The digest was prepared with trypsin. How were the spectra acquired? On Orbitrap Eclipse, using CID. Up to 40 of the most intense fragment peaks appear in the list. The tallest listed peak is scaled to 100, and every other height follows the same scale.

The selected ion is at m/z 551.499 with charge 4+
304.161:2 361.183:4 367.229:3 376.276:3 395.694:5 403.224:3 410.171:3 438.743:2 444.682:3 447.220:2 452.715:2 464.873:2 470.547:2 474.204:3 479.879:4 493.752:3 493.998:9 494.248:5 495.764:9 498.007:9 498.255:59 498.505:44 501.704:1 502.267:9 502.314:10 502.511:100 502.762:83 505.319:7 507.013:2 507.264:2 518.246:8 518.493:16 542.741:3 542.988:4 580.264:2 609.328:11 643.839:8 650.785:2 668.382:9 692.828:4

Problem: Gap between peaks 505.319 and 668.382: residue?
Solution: They sit 163.063 apart, and that matches tyrosine (Y) (residue mass 163.063).

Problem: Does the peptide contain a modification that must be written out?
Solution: Reportable modification: yes; a TMT 6/10/11-plex tag on the N-terminus, phosphorylation on S3, phosphorylation on S6 and a TMT 6/10/11-plex tag on K14.

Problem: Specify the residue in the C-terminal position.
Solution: It is lysine (K).

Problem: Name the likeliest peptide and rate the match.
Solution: [TMT6plex]-HGS[Phospho]NNS[Phospho]NINAHYEK[TMT6plex]
Probability correct: 99%

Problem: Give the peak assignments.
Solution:
376.276 y1 +K[TMT6plex]
505.319 y2 +E
668.382 y3 +Y
403.224 y4 2+ +H
438.743 y5 2+ +A
495.764 y6 2+ +N
609.328 y8 2+ +NI
692.828 y9 2+ +S[Phospho]
367.229 b1 +[TMT6plex]-H
410.171 b5 2+
643.839 y9-H3PO4 2+
304.161 b4-H3PO4 2+
361.183 b5-H3PO4 2+
444.682 b6-H3PO4 2+
501.704 b7-H3PO4 2+
650.785 b10-H3PO4 2+

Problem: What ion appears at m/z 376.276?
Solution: Ion: y1. m/z: 376.276. Corresponds to the last residue (K), charge 1+.

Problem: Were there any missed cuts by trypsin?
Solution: No missed sites.

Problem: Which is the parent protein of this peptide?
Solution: Bromodomain protein 2, putative (PF3D7_1212900, Q8I5S4), residues 914 to 927.